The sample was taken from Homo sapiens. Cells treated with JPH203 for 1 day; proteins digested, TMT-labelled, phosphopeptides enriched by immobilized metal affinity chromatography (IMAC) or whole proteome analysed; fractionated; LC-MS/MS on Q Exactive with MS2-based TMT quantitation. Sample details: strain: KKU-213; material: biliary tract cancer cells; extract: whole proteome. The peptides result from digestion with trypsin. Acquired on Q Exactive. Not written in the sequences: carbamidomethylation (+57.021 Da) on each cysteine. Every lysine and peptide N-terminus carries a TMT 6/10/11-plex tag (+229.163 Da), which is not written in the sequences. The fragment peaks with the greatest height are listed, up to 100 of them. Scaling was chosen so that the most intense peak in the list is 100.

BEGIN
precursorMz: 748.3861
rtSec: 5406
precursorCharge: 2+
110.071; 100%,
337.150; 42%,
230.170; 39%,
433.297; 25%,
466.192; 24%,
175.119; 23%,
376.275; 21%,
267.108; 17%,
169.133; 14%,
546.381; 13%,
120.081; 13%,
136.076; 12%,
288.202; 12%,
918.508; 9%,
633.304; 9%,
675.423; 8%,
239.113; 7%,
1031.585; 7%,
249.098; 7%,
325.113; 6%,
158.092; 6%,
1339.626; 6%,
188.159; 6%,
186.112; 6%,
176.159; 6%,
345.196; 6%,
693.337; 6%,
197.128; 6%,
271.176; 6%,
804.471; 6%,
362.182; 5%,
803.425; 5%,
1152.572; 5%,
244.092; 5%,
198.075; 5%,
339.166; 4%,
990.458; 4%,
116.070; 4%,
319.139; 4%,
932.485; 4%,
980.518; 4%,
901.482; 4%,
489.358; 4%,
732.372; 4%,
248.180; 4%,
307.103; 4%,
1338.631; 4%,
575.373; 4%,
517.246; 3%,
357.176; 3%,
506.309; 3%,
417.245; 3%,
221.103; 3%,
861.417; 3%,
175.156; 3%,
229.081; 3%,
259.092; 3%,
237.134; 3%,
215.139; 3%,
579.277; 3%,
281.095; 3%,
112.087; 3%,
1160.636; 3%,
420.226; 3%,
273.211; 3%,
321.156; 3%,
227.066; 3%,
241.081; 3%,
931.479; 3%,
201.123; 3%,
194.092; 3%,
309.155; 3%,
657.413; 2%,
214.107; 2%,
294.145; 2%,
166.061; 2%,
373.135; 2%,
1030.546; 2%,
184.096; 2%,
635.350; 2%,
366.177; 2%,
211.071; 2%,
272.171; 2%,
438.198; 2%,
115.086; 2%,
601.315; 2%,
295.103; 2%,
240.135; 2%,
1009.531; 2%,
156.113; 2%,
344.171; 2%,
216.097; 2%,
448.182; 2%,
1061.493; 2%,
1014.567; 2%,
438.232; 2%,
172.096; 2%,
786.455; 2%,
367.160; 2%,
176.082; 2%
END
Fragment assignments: 175.119 [y1], 288.202 [y2], 506.309 [y4], 635.350 [y5], 345.196 [b1], 633.304 [b4], 732.372 [b5], 861.417 [b6], 990.458 [b7], 1061.493 [b8], 158.092 [y1-17], 271.176 [y2-17], 112.087 [imm(R-17)], 120.081 [imm(F)], 230.170 [tag ion]
Peptide call: DSSNVEEAFLR [90%]
Elemental formula: C61[13C]4H103N16[15N]O23
Precursor mass error: +4.0 ppm
Backbone bonds with an ion: 8 of 10
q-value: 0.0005
Protein: Ras-related protein Rab-43 (RAB43, Q86YS6)
Position in protein: 165-175
Taxon: Homo sapiens
Measured neutral mass: 1494.758 Da
Residues the ladder does not order: S2-N4